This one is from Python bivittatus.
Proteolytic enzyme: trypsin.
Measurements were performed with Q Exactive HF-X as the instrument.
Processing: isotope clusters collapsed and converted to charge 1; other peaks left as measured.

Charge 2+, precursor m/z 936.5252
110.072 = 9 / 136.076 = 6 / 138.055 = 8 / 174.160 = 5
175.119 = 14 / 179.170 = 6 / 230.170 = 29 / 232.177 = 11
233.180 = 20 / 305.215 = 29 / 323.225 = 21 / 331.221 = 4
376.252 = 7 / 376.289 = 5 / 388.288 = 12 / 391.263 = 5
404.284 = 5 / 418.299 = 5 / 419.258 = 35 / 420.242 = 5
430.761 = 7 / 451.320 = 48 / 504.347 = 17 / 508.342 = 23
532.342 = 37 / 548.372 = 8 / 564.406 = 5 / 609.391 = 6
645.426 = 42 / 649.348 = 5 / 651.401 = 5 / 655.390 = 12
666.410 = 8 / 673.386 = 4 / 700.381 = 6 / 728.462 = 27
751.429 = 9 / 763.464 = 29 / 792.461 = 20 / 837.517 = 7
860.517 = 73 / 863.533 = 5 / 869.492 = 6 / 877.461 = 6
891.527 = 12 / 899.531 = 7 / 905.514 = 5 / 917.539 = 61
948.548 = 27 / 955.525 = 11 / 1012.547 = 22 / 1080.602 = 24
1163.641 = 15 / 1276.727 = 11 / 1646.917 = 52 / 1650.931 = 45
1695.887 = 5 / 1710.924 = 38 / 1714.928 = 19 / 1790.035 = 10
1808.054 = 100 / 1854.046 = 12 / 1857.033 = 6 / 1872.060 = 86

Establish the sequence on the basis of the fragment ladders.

The neutral mass of the precursor (m/z 936.5252, 2+) is 1871.036 Da.

y ladder (C-terminus first), start = water + proton (19.018):
y1 451.320: +432.302 = K(+304.21)
y2 508.342: +57.022 = G
y3 609.391: +101.049 = T
y4 666.410: +57.019 = G
y5 763.464: +97.054 = P
y6 860.517: +97.053 = P
y7 917.539: +57.022 = G
y8 1080.602: +163.063 = Y
Beyond the last y ion, up to the whole peptide (MH+): 791.44 = an unassigned stretch

Series: b; read from: N-terminus; start: a proton (1.007):
b1 419.258: +418.251 = N with the terminal +304.21
b2 532.342: +113.084 = L/I
b3 645.426: +113.084 = L/I
b4 792.461: +147.035 = M(+15.99)
b5 955.525: +163.064 = Y
b6 1012.547: +57.022 = G

(+304.21)-NILM(+15.99)YGPPGTGK(+304.21), calculated mass 1871.047 Da, is the peptide that was matched. Note that the steps do not separate L from I.

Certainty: highly likely, 90%
Interpreted peaks:
1872.060	p
860.517	y6
917.539	y7
451.320	y1
645.426	b3
532.342	b2
419.258	b1
305.215	tag ion
763.464	y5
728.462	b4-CH4SO
948.548	b6-CH4SO
1080.602	y8
508.342	y2
1012.547	b6
792.461	b4
504.347	a2
1163.641	y9-CH4SO
891.527	b5-CH4SO
1276.727	y10-CH4SO
955.525	b5
666.410	y4
430.761	y6²⁺
899.531	y7-H2O
136.076	immonium Y
609.391	y3
391.263	a1